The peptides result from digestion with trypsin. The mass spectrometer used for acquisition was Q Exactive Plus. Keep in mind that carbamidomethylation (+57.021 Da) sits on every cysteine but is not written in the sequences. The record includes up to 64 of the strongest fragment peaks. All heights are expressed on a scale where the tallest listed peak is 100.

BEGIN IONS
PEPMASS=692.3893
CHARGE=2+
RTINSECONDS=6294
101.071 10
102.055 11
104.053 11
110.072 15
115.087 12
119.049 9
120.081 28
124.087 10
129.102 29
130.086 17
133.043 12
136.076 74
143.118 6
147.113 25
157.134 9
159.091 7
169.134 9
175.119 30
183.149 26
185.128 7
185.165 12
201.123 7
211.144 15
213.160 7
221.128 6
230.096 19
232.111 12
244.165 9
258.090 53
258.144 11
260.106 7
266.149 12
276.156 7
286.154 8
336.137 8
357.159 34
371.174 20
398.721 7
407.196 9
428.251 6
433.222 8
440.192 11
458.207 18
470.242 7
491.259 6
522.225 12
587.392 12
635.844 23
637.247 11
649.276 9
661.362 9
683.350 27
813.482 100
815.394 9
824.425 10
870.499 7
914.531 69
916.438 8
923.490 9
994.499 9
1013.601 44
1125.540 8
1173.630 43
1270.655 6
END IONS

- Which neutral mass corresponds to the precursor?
  In daltons, 1382.764, from (m/z − 1.00728) × 2.

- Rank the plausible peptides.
  IPCVTPETVVIR
Match confidence: 99%
Other contenders: nothing close

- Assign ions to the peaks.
  175.12 [y1]; 587.39 [y5]; 813.48 [y7]; 914.53 [y8]; 1013.60 [y9]; 1173.63 [y10]; 635.84 [y11(2+)]; 211.14 [b2]; 371.17 [b3]; 470.24 [b4]; 183.15 [a2]; 357.16 [int. PCV]; 458.21 [int. PCVT]; 102.06 [Imm-E]; 133.04 [Imm-C(cam)]